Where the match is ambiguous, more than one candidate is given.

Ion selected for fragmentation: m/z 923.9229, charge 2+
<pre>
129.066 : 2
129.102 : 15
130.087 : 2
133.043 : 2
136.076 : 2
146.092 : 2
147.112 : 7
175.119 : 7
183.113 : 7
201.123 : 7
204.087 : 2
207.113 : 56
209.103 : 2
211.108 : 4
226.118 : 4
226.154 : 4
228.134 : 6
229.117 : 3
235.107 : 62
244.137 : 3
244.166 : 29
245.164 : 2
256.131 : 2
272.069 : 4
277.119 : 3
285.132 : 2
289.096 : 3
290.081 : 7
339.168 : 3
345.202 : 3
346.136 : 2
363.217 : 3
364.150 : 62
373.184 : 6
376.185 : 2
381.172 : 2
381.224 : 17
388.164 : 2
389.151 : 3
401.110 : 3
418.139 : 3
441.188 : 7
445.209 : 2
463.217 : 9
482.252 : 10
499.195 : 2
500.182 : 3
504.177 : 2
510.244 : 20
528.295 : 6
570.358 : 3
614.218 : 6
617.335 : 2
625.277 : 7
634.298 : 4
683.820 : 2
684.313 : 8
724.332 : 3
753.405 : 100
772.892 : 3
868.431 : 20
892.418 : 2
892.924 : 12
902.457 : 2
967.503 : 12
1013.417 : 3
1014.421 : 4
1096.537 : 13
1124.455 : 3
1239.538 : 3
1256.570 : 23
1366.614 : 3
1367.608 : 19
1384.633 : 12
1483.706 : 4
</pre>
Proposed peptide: SFEVQC(cam)EVDPQFHPK (99%)
Theoretical neutral mass: 1845.8356 Da
Error: -2.3 ppm
Explained intensity: 83%
Backbone bonds with an ion: 12 of 14
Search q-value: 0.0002
Source protein: K Homology domain-containing protein (DPMN_129122, A0A9D4H8G3)
Measured neutral mass: 1845.831 Da
Peak labels: 129.102 [y1-H2O], 130.087 [y1-NH3], 133.043 [C(cam) immonium], 147.112 [y1], 201.123 [EV-CO internal], 207.113 [a2], 211.108 [EV-H2O internal], 226.118 [PQ internal], 226.154 [y2-H2O], 228.134 [VQ internal], 229.117 [EV internal], 235.107 [b2], 244.166 [y2], 272.069 [C(cam)E-H2O internal], 277.119 [FE internal], 285.132 [FH internal], 289.096 [QC(cam) internal], 290.081 [C(cam)E internal], 346.136 [b3-H2O], 363.217 [y3-H2O], 364.150 [b3], 373.184 [PQF internal], 376.185 [FEV internal], 381.224 [y3], 388.164 [VQC(cam) internal], 389.151 [C(cam)EV internal], 418.139 [QC(cam)E internal], 445.209 [b4-H2O], 463.217 [b4], 504.177 [C(cam)EVD internal], 510.244 [PQFH internal], 528.295 [y4], 683.820 [y11-H2O++], 684.313 [y11-NH3++], 753.405 [y6], 868.431 [y7], 967.503 [y8], 1096.537 [y9], 1239.538 [y10-NH3], 1256.570 [y10], 1366.614 [y11-H2O], 1367.608 [y11-NH3], 1384.633 [y11], 1483.706 [y12]

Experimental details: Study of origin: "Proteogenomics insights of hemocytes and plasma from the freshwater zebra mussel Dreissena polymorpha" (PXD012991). Organism: Dreissena polymorpha. The peptides come from proteins digested with trypsin. MS used: Q Exactive.